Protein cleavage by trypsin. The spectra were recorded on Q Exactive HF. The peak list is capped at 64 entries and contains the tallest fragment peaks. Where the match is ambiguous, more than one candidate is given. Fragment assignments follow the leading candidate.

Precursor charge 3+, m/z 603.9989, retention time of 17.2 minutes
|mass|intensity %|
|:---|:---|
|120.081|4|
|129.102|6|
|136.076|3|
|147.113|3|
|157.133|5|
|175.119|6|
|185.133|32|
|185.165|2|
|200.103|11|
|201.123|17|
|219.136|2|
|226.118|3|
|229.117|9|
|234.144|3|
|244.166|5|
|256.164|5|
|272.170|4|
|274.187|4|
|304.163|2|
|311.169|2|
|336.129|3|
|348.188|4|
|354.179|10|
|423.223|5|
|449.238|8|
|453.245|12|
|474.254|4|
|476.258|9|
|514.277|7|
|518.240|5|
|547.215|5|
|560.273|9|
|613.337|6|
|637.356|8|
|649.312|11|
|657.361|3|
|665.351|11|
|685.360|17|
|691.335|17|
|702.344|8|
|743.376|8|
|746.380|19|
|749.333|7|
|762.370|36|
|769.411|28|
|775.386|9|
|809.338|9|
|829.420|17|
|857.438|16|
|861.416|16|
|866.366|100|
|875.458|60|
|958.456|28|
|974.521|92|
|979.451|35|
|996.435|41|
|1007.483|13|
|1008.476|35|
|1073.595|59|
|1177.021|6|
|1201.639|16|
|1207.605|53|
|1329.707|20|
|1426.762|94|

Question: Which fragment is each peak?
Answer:
y1 +K 147.113
y2 +S 234.144
y6 691.335
y7 +A 762.370
y8 +L 875.458
y9 +V 974.521
y10 +V 1073.595
y11 +Q 1201.639
y13 +GA 1329.707
y13²⁺ 665.351
y14 +P 1426.762
b3 +LAA 256.164
y1-H2O 129.102
y8-H2O 857.438
a2 157.133
internal-AQ 200.103
internal-QP 226.118
internal-AQPG 354.179
internal-PGAQV 453.245

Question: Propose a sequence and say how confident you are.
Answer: LAAQPGAQVVLAGRDESK
Confidence: confident
Another precursor seems to contribute: DILGC[Carbamidomethyl]AETGSGK (2+, m/z 604.28): b2 229.117, y4 348.188, y7 649.312, y8 809.338, y9 866.366, y10 979.451